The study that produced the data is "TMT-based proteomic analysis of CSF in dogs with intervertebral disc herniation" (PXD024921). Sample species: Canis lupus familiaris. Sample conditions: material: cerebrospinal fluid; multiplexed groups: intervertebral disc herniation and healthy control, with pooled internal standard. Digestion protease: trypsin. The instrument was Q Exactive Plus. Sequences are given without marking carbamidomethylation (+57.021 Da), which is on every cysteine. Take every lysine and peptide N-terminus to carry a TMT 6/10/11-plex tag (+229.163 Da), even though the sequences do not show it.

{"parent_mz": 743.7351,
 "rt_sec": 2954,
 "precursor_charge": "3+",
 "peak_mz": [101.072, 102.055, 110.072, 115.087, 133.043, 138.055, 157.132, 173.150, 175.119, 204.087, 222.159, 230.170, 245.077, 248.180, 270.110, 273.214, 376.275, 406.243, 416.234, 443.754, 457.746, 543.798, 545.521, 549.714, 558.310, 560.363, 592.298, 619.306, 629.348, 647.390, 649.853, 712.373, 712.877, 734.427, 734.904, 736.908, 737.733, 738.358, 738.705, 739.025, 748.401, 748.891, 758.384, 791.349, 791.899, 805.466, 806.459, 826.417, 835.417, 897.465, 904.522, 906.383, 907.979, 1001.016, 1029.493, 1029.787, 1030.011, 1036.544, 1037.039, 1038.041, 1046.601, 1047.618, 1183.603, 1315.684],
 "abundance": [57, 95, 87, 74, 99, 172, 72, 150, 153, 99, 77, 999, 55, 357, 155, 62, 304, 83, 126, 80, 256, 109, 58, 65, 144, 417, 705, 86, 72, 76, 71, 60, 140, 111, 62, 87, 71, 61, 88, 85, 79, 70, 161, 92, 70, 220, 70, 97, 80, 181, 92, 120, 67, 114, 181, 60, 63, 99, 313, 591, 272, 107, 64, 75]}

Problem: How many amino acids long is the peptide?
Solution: Residues: 19.

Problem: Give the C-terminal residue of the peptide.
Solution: Lysine, symbol K.

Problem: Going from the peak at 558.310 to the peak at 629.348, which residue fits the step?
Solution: Spacing 71.038 -> alanine (A), residue mass 71.037.

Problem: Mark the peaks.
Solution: 102.055: imm. E; 230.170: cleaved tag; 270.110: internal PGD; 376.275: y1; 416.234: b2; 457.746: b7++; 558.310: b4; 560.363: y3; 592.298: b10++; 619.306: b11-NH3++; 629.348: b5; 647.390: y4; 649.853: y12-NH3++; 712.877: b13++; 734.427: y5; 737.733: precursor-H2O+++; 748.401: b14++; 758.384: b6; 791.899: b15++; 805.466: y6; 826.417: b16-H2O++; 835.417: b16++; 897.465: b7-NH3; 904.522: y7; 1046.601: y9; 1183.603: b10; 1315.684: y12

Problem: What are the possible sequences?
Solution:
1. GEAAAERPGDAAVASSPSK (99%)